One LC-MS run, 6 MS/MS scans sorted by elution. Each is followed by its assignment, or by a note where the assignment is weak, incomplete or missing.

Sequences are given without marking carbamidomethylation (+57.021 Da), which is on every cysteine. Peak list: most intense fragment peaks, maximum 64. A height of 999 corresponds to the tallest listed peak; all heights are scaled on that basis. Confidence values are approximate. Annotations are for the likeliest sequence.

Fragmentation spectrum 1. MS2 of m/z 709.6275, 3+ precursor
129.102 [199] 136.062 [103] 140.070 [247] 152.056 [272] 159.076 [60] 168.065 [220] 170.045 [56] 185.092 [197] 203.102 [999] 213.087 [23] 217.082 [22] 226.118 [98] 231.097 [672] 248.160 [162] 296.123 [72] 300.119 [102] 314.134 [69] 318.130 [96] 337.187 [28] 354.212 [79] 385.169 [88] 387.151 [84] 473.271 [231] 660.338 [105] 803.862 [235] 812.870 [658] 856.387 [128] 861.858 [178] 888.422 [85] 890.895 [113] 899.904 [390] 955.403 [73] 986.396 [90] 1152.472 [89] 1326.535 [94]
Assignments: int AS at 159.08; int SP at 185.09; a2 at 203.10; b2-H2O at 213.09; int ES at 217.08; int PQ at 226.12; b2 at 231.10; y2 at 248.16; int PSE-H2O at 296.12; b3-H2O at 300.12; int PSE at 314.13; b3 at 318.13; int PQK at 354.21; int PSEA at 385.17; b4-H2O at 387.15; y4 at 473.27; y15-H3PO4++ at 812.87; y16-H3PO4++ at 856.39; y15++ at 861.86; y8-H3PO4 at 888.42; y17-H3PO4++ at 899.90; y8 at 986.40
Call: TESSPSEASQHSMQS[Phospho]PQKT - 80% or TESSPSEASQHS[Phospho]MQSPQKT - 5%
Protein's organism: Homo sapiens
Observed mass: 2125.861 Da

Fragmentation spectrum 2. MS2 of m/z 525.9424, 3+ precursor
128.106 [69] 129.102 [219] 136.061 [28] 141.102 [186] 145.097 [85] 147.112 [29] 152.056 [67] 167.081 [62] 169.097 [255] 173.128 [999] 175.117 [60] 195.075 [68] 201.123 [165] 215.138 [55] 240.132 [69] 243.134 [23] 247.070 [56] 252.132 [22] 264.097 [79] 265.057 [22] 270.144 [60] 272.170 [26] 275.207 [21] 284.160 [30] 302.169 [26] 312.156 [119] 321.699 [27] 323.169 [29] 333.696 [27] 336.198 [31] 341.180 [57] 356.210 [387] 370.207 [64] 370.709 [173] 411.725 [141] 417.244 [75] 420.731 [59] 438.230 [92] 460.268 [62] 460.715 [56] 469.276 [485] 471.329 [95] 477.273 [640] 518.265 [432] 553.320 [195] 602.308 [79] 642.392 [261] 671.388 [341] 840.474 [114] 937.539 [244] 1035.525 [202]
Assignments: y1-H2O at 129.10; int AP-CO at 141.10; y1 at 147.11; int AP at 169.10; a2 at 173.13; b2 at 201.12; int APA at 240.13; int TAP-H2O at 252.13; int S[Phospho]P at 265.06; int TAP at 270.14; y2 at 275.21; b3-H2O at 284.16; b3 at 302.17; int TAPA at 341.18; y10-H3PO4++ at 469.28; y4 at 471.33; y10++ at 518.27; y12-H3PO4++ at 553.32; y12++ at 602.31; y10-H3PO4 at 937.54; y10 at 1035.53
Call: TVTAPAPAATGS[Phospho]PVKK - 70% or TVTAPAPAAT[Phospho]GSPVKK - 20%
Protein's organism: Homo sapiens
Observed mass: 1574.805 Da

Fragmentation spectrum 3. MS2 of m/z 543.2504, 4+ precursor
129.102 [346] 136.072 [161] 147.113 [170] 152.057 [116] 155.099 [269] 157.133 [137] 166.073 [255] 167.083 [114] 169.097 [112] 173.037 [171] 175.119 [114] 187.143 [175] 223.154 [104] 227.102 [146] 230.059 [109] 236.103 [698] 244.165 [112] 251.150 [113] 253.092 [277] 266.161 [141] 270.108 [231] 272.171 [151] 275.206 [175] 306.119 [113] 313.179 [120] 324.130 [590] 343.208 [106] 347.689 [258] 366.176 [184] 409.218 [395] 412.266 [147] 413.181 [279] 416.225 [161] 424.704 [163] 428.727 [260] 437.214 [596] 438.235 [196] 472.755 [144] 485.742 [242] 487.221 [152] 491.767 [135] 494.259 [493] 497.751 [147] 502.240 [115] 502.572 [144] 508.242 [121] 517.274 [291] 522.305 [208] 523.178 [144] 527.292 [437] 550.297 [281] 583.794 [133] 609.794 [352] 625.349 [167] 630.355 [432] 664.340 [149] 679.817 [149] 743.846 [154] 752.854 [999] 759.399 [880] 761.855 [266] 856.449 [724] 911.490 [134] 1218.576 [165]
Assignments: y1-H2O at 129.10; y1 at 147.11; a2 at 157.13; y2 at 275.21; a4 at 409.22; y3 at 412.27; b4 at 437.21; y8++ at 491.77; a5 at 522.31; b5 at 550.30; y10-H3PO4++ at 583.79; y14-H3PO4++ at 761.86; y7 at 911.49
Call: LADHIPGDSS[Phospho]DAEEQLHKK - 75% or LADHIPGDS[Phospho]SDAEEQLHKK - 10%
Protein's organism: Homo sapiens
Observed mass: 2168.972 Da

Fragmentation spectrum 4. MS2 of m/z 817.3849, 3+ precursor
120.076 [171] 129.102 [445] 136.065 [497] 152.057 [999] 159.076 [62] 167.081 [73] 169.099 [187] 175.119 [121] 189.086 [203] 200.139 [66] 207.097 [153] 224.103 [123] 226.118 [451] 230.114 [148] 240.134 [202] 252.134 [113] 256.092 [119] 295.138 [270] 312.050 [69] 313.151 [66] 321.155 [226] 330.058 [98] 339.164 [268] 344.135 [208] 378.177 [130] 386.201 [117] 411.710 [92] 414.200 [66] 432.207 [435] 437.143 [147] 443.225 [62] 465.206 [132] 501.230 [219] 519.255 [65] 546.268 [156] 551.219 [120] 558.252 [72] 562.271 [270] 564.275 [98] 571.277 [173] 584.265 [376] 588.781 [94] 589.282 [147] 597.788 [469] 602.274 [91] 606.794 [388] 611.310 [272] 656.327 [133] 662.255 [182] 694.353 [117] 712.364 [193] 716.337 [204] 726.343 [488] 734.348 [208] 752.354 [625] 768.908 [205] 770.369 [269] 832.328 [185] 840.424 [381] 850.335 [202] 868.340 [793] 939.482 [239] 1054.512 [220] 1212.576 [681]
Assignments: int SA at 159.08; y2-H2O at 189.09; y2 at 207.10; int PQ at 226.12; int TQ at 230.11; b2-NH3 at 240.13; int PQS-H2O at 295.14; int PQS at 313.15; b3 at 386.20; b8-H2O++ at 411.71; y4-H2O at 414.20; y4 at 432.21; int PATS[Phospho] at 437.14; b4 at 443.23; y5-H3PO4 at 501.23; b10-NH3++ at 519.26; b11-H2O++ at 562.27; b11++ at 571.28; b12-H2O++ at 597.79; y6-H3PO4 at 602.27; b12++ at 606.79; b6 at 611.31; b13++ at 656.33; int PATS[Phospho]PQ at 662.26; b7-H2O at 694.35; b7 at 712.36; y8-H3PO4 at 770.37; b8 at 840.42; y8-H2O at 850.34; y8 at 868.34; b9 at 939.48; b10 at 1054.51; b12 at 1212.58
Call: KQEGPATQVDSAVGTLPATS[Phospho]PQST - 95%
Theoretical neutral mass: 2449.1374 Da
Mass error: -1.8 ppm
Protein's organism: Homo sapiens
Observed mass: 2449.133 Da
Termini: one end was not made by the enzyme

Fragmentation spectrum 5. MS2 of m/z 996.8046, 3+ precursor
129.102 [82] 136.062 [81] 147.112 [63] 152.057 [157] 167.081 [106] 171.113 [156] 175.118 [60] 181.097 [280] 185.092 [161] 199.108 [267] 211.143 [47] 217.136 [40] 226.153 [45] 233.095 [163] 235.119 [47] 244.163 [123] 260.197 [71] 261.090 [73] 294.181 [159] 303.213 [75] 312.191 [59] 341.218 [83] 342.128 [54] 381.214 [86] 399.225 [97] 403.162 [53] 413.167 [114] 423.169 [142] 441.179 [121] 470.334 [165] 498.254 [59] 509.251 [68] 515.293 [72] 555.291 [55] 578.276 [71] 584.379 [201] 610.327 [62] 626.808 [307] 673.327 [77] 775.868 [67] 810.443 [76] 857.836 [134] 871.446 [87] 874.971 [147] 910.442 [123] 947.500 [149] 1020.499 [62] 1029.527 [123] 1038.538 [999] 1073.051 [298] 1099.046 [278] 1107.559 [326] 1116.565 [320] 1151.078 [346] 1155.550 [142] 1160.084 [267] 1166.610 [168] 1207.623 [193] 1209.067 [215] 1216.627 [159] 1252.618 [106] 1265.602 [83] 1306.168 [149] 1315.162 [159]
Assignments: y1-H2O at 129.10; y1 at 147.11; int PT-CO at 171.11; int PT-H2O at 181.10; int PT at 199.11; int PL at 211.14; a2 at 233.10; y2 at 260.20; b2 at 261.09; int PTL-H2O at 294.18; int PTL at 312.19; int PTLS at 399.23; b4-H2O at 441.18; y4 at 470.33; y9-NH3++ at 498.25; y10++ at 555.29; y5 at 584.38; y15++ at 810.44; y16++ at 874.97; y19-H2O++ at 1029.53; y19++ at 1038.54; y20-H3PO4++ at 1073.05; y21-H3PO4++ at 1116.57; y22-H3PO4++ at 1160.08; y11 at 1166.61; y22++ at 1209.07; y23-H3PO4++ at 1216.63; y23++ at 1265.60
Call: EMPTLSSS[Phospho]PTEERPTVGPGQQDNPLLK - 95%
Theoretical neutral mass: 2987.3947 Da
Mass error: -0.9 ppm
Protein's organism: Homo sapiens
Observed mass: 2987.392 Da
Termini: one end was not made by the enzyme

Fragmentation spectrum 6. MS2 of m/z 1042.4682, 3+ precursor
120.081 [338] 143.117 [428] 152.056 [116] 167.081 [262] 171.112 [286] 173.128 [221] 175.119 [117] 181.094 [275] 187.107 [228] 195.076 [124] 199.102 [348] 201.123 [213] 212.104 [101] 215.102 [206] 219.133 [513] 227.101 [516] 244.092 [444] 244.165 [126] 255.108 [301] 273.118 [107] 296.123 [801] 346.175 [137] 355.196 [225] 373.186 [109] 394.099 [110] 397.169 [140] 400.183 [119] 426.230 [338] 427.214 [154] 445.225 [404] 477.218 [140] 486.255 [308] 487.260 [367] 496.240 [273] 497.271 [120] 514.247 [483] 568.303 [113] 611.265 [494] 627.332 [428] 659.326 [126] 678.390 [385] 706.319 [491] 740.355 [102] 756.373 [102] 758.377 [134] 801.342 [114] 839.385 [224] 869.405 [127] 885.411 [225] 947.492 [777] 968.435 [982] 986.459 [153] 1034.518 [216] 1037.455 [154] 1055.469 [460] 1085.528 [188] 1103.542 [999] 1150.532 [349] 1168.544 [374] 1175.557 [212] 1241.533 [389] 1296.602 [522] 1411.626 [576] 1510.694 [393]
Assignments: imm. F at 120.08; a2 at 143.12; b2 at 171.11; int DV-CO at 187.11; y2-H2O at 201.12; int DV at 215.10; y2 at 219.13; int PE at 227.10; int QD at 244.09; int GQS-H2O at 255.11; int GQS at 273.12; int PTF at 346.18; int S[Phospho]PE at 394.10; int QDVG at 400.18; y4-H2O at 427.21; y4 at 445.23; int PTFM at 477.22; y5-H3PO4 at 514.25; y6-H3PO4 at 627.33; b13++ at 706.32; y7-H3PO4 at 758.38; b8 at 839.39; b9 at 968.44; b10-H2O at 1037.46; b10 at 1055.47; y10-H3PO4 at 1103.54; b11-H2O at 1150.53; b11 at 1168.54; b12 at 1296.60; b13 at 1411.63; b14 at 1510.69
Call: GISEDSHLESLQDVGQSAAPTFMIS[Phospho]PETV - 99%
Theoretical neutral mass: 3124.3948 Da
Mass error: -3.8 ppm
Protein's organism: Homo sapiens
Observed mass: 3124.383 Da
Termini: one end was not made by the enzyme

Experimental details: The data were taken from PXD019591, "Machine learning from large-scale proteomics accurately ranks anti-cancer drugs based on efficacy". Material from Homo sapiens was analysed. For digestion, trypsin was used. The spectra were recorded on Q Exactive Plus.